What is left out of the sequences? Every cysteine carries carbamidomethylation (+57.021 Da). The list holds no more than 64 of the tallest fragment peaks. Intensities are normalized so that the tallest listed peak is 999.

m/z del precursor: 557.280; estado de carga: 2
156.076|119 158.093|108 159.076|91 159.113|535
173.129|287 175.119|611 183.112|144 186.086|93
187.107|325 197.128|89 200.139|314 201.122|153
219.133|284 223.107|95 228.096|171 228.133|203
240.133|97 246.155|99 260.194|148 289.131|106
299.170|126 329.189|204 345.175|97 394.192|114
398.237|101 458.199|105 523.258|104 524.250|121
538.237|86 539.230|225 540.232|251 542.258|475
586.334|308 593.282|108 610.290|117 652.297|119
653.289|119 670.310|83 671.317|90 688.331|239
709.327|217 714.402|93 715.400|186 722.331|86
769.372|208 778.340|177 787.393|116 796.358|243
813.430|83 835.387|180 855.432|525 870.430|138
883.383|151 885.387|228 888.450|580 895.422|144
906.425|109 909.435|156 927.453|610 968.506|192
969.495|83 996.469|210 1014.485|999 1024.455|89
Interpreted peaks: 219.133 y2 +SL, 542.258 y5 +HGE, 670.310 y6 +Q, 769.372 y7 +V, 870.430 y8 +T, 927.453 y9 +G, 1014.485 y10 +S, 187.107 b2 +VS, 345.175 b4 +GT, 895.422 b9, 201.122 y2-18, 524.250 y5-18, 652.297 y6-18, 653.289 y6-17, 909.435 y9-18, 996.469 y10-18, 159.113 a2
Leading candidate: VSGTVQHGESL
Match confidence: very strong, 99%
Chemical formula: C46H76N14O18 | Explained intensity: 37% | Cleavages seen: 7 of 10 | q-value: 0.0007 | Source protein: Neurofilament heavy polypeptide isoform X1 (LOC104245078, A0A1U7Y487) | Order taken from the database: H7-E9, S10-L11

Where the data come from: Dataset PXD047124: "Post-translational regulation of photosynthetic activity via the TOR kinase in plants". Origin (species): Nicotiana benthamiana. Conditions of this sample: material: leaf; treatment: AZD-8055 (TOR inhibitor); dose: 10 µM. Digested with trypsin. Precursors were fragmented using HCD; instrument: Q Exactive.